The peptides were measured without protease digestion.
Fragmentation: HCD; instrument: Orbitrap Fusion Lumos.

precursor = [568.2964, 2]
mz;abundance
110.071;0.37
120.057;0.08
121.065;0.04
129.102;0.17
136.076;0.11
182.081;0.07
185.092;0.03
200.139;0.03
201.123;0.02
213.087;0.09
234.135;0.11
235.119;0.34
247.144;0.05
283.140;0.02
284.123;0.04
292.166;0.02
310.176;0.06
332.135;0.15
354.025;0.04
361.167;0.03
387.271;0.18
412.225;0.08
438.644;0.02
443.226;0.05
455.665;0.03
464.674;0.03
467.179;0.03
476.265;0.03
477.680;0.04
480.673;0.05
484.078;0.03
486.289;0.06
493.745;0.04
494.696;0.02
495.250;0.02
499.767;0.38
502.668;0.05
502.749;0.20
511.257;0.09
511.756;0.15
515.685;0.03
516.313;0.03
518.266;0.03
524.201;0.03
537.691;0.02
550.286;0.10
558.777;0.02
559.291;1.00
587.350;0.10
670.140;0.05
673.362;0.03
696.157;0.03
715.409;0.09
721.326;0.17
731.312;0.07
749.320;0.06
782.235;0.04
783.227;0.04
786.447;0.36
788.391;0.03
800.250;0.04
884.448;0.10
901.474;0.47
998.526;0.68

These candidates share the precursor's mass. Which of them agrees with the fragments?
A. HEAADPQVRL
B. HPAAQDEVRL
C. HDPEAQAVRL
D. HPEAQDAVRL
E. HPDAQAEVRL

Chosen: E (HPDAQAEVRL).

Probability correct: 99%
Fragment matches: 387.27 is y3, 516.31 is y4, 587.35 is y5, 715.41 is y6, 786.45 is y7, 901.47 is y8, 998.53 is y9, 499.77 is y9(2+), 235.12 is b2, 749.32 is b7, 502.75 is b9(2+), 884.45 is y8-NH3, 332.14 is b3-H2O, 731.31 is b7-H2O, 493.75 is b9-H2O(2+), 721.33 is a7, 559.29 is parent-H2O(2+), 185.09 is internal-PD-CO, 213.09 is internal-PD, 284.12 is internal-PDA, 110.07 is imm. H